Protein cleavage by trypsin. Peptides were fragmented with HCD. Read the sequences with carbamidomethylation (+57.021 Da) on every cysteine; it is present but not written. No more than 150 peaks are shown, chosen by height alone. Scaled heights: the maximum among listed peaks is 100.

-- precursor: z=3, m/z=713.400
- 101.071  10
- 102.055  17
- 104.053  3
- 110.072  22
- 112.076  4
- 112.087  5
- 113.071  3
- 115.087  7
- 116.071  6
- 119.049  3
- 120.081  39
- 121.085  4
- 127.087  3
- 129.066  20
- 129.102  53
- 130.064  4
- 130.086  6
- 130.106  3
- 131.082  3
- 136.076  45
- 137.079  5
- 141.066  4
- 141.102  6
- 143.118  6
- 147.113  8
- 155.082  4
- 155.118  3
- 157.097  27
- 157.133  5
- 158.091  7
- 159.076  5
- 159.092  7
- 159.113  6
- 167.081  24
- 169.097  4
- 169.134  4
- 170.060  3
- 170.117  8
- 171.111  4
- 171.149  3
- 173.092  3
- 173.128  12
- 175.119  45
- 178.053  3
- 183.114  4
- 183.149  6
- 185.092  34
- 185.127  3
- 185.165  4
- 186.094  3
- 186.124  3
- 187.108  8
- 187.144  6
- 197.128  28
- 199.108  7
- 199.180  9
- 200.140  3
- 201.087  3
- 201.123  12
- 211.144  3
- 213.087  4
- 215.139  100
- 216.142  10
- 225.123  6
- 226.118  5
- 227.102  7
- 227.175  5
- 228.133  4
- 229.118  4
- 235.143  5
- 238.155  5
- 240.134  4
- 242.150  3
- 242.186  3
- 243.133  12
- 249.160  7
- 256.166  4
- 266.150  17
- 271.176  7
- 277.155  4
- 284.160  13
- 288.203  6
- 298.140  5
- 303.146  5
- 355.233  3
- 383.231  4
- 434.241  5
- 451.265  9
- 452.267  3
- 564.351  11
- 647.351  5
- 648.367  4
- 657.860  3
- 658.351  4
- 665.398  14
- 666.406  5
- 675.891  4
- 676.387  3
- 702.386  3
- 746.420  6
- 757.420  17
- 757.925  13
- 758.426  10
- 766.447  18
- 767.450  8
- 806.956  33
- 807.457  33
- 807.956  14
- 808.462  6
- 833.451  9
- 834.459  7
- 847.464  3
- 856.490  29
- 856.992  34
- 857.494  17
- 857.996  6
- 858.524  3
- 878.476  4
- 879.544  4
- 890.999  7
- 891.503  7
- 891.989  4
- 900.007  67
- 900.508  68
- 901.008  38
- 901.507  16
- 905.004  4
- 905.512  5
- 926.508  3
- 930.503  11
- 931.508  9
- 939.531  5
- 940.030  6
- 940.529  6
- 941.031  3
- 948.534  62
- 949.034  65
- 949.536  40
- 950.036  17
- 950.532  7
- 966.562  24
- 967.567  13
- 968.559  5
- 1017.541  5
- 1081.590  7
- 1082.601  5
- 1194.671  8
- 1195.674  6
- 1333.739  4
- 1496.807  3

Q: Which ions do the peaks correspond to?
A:
a1	102.055
immonium R-NH3	112.087
immonium Y	136.076
immonium Y isotope	137.079
int(PS-CO)	157.097
y1-NH3	158.091
int(SV-CO)	159.113
int(PS-H2O)	167.081
int(SV-H2O)	169.097
int(SL-CO)	173.128
y1	175.119
int(SL-H2O)	183.114
int(IP-CO)	183.149
int(PS)	185.092
int(PS) isotope	186.094
int(SV)	187.108
int(SL)	201.123
int(IP)	211.144
a2	215.139
a2 isotope	216.142
b2-H2O	225.123
int(LD)	229.118
b2	243.133
int(LY-CO)	249.160
int(PSV-H2O)	266.150
y2-NH3	271.176
int(LY)	277.155
int(PSV)	284.160
y2	288.203
int(PSVV)	383.231
y3-NH3	434.241
y3	451.265
y3 isotope	452.267
y4	564.351
y5-NH3	648.367
y5	665.398
y5 isotope	666.406
y11++	675.891
y11++ isotope	676.387
y12++	757.420
y12++ isotope	757.925
y12++ 2nd isotope	758.426
y6	766.447
y6 isotope	767.450
y13++	806.956
y13++ isotope	807.457
y13++ 2nd isotope	807.956
y13++ 3rd isotope	808.462
y14++	856.490
y14++ isotope	856.992
y14++ 2nd isotope	857.494
y14++ 3rd isotope	857.996
y15-H2O++	890.999
y15-H2O++ isotope	891.503
y15++	900.007
y15++ isotope	900.508
y15++ 2nd isotope	901.008
y15++ 3rd isotope	901.507
b8-H2O	926.508
y16-H2O++	939.531
y16-H2O++ isotope	940.030
y16-H2O++ 2nd isotope	940.529
y16-H2O++ 3rd isotope	941.031
y16++	948.534
y16++ isotope	949.034
y16++ 2nd isotope	949.536
y16++ 3rd isotope	950.036
y8	966.562
y8 isotope	967.567
y9	1081.590
y9 isotope	1082.601
y10	1194.671
y10 isotope	1195.674
y11-NH3	1333.739
y12-NH3	1496.807

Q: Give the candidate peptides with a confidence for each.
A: EIPSVVYRLDSLTTLYLR
Certainty: confident
Close rivals: -

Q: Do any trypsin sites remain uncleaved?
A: Number missed: 1, directly after R8.

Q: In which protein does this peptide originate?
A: Leucine-rich repeat protein SHOC-2 (SHOC2, Q9UQ13), residues 183 to 200.